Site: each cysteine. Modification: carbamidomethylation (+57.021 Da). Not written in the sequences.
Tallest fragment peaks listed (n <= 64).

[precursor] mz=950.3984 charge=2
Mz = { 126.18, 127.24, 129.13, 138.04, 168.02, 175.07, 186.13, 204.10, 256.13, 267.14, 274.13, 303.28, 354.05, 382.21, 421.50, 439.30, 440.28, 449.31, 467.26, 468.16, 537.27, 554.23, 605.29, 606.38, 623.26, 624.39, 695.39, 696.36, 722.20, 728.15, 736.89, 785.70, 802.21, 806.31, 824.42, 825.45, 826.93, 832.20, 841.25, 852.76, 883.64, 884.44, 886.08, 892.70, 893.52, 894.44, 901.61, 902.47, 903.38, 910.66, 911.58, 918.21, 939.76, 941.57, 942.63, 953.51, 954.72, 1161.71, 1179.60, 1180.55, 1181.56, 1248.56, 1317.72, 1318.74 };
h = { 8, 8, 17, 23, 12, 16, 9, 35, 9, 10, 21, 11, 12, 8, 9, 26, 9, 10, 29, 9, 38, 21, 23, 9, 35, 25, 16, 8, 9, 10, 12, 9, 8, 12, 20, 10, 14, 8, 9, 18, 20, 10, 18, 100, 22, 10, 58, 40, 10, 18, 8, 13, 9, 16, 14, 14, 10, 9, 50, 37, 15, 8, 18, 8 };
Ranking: {"LSEHSS(+79.97)PEEEASPHQR": "very strong, 98%"}
Formula: C74H115N24O33P
Monoisotopic mass: 1898.7796 Da
Mass error: +1.4 ppm
Intensity explained: 42%
Taxon: Homo sapiens
Stretches of unproven order: L1-H4, P7-E8
Fragment matches: 175.07 y1, 303.28 y2, 439.30 a4, 440.28 y3, 449.31 b4-H2O, 467.26 b4, 468.16 b4 M+1, 537.27 y4, 554.23 b5, 623.26 b6-H3PO4, 624.39 y5, 695.39 y6, 696.36 y6 M+1, 736.89 y13-H3PO4 2+, 824.42 y7, 825.45 y7 M+1, 901.61 prec-H3PO4 2+, 941.57 prec-H2O 2+, 953.51 y8, 1179.60 y10, 1180.55 y10 M+1, 1248.56 y11-H3PO4

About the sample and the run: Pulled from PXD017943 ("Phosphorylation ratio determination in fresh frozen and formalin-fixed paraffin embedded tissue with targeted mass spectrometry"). The sample is from Homo sapiens. Conditions of this sample: material: fresh frozen brain tissue; clinical group: normal brain. Spectra were acquired on Orbitrap Fusion Lumos. Expect fragment mass errors of up to 0.5 m/z.